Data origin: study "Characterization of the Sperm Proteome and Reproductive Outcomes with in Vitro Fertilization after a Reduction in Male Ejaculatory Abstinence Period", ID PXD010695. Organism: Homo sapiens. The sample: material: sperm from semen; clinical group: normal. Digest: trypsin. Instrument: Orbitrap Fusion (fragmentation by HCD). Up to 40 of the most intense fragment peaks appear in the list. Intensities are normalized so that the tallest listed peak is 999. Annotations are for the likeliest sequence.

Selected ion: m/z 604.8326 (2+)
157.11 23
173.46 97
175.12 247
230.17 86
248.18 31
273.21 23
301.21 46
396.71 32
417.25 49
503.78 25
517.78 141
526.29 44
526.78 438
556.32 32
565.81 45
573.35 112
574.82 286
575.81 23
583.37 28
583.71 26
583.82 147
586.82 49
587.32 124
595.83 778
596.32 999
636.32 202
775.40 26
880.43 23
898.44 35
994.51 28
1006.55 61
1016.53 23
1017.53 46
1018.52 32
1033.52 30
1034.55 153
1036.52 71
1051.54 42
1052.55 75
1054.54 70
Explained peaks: 157.11 y1-18, 175.12 y1, 230.17 intact tag, 273.21 a1, 301.21 b1, 396.71 b5^2, 417.25 y3, 517.78 b7^2, 556.32 y4-17, 573.35 y4, 595.83 precursor-18^2, 596.32 precursor-17^2, 636.32 b4, 775.40 b5-17, 1006.55 a7, 1016.53 b7-18, 1017.53 b7-17, 1034.55 b7
Hits: {"(tmt)-AYGDRIER": 0.98}
Modifications: a TMT 6/10/11-plex tag on the N-terminus | Formula: C49[13C]4H86N15[15N]O16 | Calculated monoisotopic mass: 1207.6512 Da | Error: -0.5 ppm | Bonds covered: 4 of 7 | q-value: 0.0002 | From protein: Endoplasmin (HSP90B1, P14625) | Observed mass: 1207.651 Da | Residues whose order the peaks leave open: Y2-D4, I6-E7